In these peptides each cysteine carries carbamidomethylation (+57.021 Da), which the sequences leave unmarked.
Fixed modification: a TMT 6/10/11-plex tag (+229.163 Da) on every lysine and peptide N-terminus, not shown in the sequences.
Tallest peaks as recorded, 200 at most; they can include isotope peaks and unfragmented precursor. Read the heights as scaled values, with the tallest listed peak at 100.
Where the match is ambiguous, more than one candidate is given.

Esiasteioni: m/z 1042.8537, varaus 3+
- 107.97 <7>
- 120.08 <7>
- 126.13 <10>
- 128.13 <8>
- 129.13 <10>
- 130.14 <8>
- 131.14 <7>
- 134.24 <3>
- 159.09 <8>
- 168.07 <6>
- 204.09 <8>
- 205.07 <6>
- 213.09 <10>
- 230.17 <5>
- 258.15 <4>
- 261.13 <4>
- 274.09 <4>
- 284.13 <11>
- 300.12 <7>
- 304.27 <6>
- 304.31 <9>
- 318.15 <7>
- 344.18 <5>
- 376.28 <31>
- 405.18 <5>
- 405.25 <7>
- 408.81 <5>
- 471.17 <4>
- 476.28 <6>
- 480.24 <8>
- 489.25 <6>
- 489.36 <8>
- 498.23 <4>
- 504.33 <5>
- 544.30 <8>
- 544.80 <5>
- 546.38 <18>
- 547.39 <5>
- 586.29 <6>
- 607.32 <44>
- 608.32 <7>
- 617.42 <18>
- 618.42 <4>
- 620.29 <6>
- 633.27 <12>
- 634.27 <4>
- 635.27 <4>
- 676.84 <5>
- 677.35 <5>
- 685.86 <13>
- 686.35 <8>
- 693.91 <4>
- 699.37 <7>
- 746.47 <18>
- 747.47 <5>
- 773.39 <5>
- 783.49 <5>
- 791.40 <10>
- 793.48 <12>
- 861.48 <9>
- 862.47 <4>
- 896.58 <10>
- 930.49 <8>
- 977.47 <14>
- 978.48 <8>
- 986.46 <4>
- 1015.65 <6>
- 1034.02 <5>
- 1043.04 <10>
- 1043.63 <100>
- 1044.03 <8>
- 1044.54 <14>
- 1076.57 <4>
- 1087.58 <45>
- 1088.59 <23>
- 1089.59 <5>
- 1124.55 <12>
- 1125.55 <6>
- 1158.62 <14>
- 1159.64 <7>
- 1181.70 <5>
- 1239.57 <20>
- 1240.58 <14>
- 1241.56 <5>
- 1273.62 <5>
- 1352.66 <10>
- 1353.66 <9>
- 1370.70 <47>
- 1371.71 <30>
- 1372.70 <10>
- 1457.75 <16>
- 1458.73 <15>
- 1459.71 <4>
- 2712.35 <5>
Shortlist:
1) M[Oxidation]VMPSWFDLM[Oxidation]GLSPDAPEDEAGIK: near certain
Mods: oxidation on M1 and oxidation on M10 | Elemental formula: C133[13C]8H218N28[15N]2O43S3 | Calculated mass: 3125.5165 Da | Mass error: +7.3 ppm | Cleavages seen: 17 of 23 | Protein match: Acyl-protein thioesterase 2 (Lypla2, Q9QYL8) | Position in protein: 70-93 | Organism: Rattus norvegicus | Precursor neutral mass: 3125.539 Da
Annotated peaks:
  120.08 imm F
  126.13 tag reporter
  128.13 tag reporter
  129.13 tag reporter
  130.14 tag reporter
  131.14 tag reporter
  159.09 imm W
  205.07 internal M[Oxidation]G
  213.09 internal PD
  230.17 tag ion
  258.15 internal GLS
  261.13 internal LM[Oxidation]
  284.13 internal PDA
  300.12 internal SPD
  318.15 internal LM[Oxidation]G
  376.28 y1
  471.17 internal PEDE
  476.28 b2
  489.36 y2
  544.30 y8^2+
  546.38 y3
  547.39 y3 isotope
  607.32 b3
  608.32 b3 isotope
  617.42 y4
  618.42 y4 isotope
  633.27 internal PSWFD
  634.27 internal PSWFD isotope
  676.84 y11-H2O^2+
  685.86 y11^2+
  686.35 y11^2+ isotope
  746.47 y5
  747.47 y5 isotope
  773.39 b5-H2O
  791.40 b5
  861.48 y6
  977.47 b6
  978.48 b6 isotope
  1087.58 y8
  1088.59 y8 isotope
  1089.59 y8 2nd isotope
  1124.55 b7
  1125.55 b7 isotope
  1158.62 y9
  1159.64 y9 isotope
  1239.57 b8
  1240.58 b8 isotope
  1352.66 b9
  1353.66 b9 isotope
  1370.70 y11
  1371.71 y11 isotope
  1457.75 y12

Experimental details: Species: Rattus norvegicus. Experimental condition: material: adenohypophysis; multiplexed conditions: negative control and GnRH (gonadorelin) treated. The proteins underwent trypsin digestion. How were the spectra acquired? On Q Exactive HF, using HCD.